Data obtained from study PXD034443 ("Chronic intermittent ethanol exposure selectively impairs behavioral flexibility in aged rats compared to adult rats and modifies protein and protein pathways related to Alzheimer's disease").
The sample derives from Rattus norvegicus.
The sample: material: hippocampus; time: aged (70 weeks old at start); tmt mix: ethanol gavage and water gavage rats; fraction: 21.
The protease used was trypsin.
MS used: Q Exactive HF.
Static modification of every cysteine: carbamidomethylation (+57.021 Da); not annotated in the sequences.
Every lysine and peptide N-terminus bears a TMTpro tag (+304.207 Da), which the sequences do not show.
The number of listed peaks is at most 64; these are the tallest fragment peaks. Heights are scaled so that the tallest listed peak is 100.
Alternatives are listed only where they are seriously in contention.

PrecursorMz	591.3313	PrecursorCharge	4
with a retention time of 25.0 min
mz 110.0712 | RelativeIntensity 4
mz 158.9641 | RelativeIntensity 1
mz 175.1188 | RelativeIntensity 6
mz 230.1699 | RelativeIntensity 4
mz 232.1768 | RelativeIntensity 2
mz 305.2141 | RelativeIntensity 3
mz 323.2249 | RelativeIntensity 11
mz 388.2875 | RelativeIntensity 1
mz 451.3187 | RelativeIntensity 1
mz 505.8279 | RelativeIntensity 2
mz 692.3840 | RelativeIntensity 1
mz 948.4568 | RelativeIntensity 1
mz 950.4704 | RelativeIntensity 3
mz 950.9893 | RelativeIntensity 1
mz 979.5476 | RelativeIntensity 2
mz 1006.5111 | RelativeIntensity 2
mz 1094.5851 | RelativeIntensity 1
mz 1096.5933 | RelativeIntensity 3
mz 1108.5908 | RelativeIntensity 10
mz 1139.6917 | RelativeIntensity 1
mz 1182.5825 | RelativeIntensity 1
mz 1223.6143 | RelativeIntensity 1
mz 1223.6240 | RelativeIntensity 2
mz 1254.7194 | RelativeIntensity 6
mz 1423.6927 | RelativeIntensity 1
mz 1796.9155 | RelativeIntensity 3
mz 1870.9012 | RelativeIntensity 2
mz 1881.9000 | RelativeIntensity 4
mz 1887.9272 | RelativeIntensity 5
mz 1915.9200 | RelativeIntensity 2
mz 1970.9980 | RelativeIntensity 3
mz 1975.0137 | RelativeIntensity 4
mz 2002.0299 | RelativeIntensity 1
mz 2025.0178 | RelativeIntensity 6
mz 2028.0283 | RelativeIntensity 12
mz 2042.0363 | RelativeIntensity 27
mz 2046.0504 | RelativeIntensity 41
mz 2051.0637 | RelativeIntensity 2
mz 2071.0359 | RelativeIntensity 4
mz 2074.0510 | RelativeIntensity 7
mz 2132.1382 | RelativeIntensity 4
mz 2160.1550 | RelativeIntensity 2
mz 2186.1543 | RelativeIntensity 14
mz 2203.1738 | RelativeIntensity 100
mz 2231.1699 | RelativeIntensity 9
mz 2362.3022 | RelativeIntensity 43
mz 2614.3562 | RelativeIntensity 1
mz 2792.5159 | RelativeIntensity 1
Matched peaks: 175.12 -> y1; 305.21 -> tag ion; 505.83 -> b4++; 692.38 -> b7++; 979.55 -> y5; 1108.59 -> y6; 1139.69 -> b5; 1223.61 -> y7; 1254.72 -> b6; 1423.69 -> y9; 2362.30 -> precursor
Best match: TTKAEDENEKER
Assignment confidence: 90%
Other contenders: nothing close
Monoisotopic mass: 2361.2958 Da
Precursor mass error: +0.1 ppm
Intensity explained: 21%
Taxon: Rattus norvegicus
Order not shown by the fragments: T1-K3, N8-E11